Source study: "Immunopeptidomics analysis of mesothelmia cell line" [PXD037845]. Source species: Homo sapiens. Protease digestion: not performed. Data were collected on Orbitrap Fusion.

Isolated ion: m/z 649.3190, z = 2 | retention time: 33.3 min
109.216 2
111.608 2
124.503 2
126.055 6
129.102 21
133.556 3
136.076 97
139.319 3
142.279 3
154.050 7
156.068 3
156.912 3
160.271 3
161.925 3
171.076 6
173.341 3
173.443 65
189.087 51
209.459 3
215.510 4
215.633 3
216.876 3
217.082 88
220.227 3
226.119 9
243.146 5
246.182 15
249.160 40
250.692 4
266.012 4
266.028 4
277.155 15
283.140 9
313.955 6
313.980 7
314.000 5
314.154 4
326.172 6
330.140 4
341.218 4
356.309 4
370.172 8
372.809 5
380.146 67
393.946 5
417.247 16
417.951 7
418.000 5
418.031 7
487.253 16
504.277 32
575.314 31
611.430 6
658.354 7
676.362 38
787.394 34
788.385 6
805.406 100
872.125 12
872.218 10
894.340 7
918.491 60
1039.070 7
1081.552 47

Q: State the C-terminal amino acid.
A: It is valine (V).

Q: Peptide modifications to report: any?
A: No, none.

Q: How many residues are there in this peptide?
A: The peptide is 12 residues long.

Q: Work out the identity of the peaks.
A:
246.182 → y2 +KV
417.247 → y4 +GN
504.277 → y5 +S
575.314 → y6 +A
676.362 → y7 +T
805.406 → y8 +E
918.491 → y9 +I
1081.552 → y10 +Y
217.082 → b2 +SE
380.146 → b3 +Y
487.253 → y5-NH3
658.354 → y7-H2O
787.394 → y8-H2O
788.385 → y8-NH3
189.087 → a2
243.146 → internal-NK
249.160 → internal-YI-CO
277.155 → internal-YI
330.140 → internal-ASGN
136.076 → imm Y

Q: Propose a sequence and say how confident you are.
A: SEYIETASGNKV
P(correct): 99%

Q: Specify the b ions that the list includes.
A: b2 and b3.

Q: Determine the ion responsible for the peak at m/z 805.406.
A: Identity of m/z 805.406: y8 - the last 8 residues (ETASGNKV), charge 1+.